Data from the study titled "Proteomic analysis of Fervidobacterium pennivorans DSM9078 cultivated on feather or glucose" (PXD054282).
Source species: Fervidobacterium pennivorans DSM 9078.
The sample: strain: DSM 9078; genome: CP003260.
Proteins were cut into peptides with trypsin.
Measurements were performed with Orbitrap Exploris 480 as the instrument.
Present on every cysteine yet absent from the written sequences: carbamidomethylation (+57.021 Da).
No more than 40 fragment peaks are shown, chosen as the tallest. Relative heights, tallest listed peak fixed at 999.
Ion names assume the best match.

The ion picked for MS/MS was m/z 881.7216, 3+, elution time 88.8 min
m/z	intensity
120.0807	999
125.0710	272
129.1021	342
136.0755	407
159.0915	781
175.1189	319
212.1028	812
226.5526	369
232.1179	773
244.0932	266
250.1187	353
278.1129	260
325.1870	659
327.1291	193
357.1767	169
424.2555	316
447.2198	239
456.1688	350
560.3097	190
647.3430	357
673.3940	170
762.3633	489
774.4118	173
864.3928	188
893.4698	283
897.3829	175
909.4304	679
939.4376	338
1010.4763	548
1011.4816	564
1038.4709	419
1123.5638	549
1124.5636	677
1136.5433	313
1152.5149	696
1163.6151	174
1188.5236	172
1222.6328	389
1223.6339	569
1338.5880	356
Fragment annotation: [(175.1189, "y1"), (762.3633, "y6"), (909.4304, "y7"), (1038.4709, "y8"), (1152.5149, "y9"), (1338.5880, "y10"), (897.3829, "y14²⁺"), (278.1129, "b2"), (250.1187, "a2"), (327.1291, "int. PDN"), (456.1688, "int. PDNE"), (120.0807, "F immonium"), (136.0755, "Y immonium"), (159.0915, "W immonium")]
Rank 1: NYGSIESVPDNEWNEFDTELER (90%)
Modified residues: none; Elemental formula: C114H163N29O44; Theoretical neutral mass: 2642.1409 Da; Mass error: +0.8 ppm; Matched intensity: 40%; From protein: N-acetyl-beta-hexosaminidase (Ferpe_0259, H9UA62); Protein positions: 560-581; Order not fixed by the main ion series: N1-Y2, G3-V8, P9-E12, D17-E21
Looks chimeric with: LTPNIVLAFDSDSAGIK [z=2] - y9 939.4376, y10 1010.4763, y11 1123.5638, y12 1222.6328